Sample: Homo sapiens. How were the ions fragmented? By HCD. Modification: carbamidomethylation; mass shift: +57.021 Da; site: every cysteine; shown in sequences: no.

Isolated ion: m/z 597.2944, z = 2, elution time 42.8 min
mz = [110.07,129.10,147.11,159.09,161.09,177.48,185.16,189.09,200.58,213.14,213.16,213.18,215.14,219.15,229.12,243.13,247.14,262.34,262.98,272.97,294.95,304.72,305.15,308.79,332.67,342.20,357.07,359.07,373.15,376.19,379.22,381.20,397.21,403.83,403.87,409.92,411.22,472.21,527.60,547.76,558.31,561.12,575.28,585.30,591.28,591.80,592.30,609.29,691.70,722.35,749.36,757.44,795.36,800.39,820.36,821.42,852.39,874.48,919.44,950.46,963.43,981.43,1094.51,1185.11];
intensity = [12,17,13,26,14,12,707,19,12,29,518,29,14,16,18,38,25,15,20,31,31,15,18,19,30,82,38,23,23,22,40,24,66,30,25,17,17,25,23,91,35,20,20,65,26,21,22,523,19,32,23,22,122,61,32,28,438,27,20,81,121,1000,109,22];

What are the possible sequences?
1. VLEGWPDSYK, 0.99

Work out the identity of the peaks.
y8	981.43
a2	185.16
y5	609.29
b2	213.16
y7	852.39
y6	795.36
y8-H2O	963.43
y9	1094.51
y9++	547.76
b3	342.20
y3	397.21
b5	585.30
int(LE)	243.13
y5-H2O	591.28
immonium W	159.09
int(EGW)	373.15
y5++	305.15
y1-H2O	129.10
int(LE-CO)	215.14
y1	147.11

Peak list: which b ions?
b2, b3 and b5.